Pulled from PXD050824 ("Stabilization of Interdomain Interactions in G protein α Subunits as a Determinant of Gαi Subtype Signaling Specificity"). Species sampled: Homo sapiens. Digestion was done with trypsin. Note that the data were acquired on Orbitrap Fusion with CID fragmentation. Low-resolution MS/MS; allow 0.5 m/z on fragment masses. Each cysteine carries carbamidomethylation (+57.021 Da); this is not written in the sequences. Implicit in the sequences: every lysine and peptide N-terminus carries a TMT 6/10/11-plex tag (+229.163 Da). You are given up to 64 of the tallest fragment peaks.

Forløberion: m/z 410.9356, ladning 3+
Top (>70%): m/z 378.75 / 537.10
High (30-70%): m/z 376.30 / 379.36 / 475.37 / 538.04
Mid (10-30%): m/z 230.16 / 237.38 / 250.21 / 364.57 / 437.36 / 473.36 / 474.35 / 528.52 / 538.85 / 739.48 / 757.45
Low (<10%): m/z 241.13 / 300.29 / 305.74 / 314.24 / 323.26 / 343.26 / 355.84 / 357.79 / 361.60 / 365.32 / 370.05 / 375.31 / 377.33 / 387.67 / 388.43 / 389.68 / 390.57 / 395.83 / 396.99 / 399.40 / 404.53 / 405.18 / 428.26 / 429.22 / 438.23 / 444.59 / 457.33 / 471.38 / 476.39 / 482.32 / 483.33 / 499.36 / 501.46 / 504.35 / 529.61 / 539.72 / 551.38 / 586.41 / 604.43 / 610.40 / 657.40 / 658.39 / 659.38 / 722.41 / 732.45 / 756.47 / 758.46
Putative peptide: SRPVSVK [85%]
Modified residues: only the fixed ones
Molecular formula: C49[13C]8H101N13[15N]2O14
Monoisotopic mass: 1229.7862 Da
Precursor error: -1.0 ppm
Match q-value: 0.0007
Protein: Vascular endothelial growth factor receptor 2 (KDR, P35968)
Position in protein: 1231-1237
Organism: Homo sapiens
Order taken from the database: S1-R2, P3-S5
Matched peaks: 376.30 [y1], 475.37 [y2], 473.36 [b2], 237.38 [b2^2], 756.47 [b5], 378.75 [b5^2], 377.33 [y1+i], 476.39 [y2+i]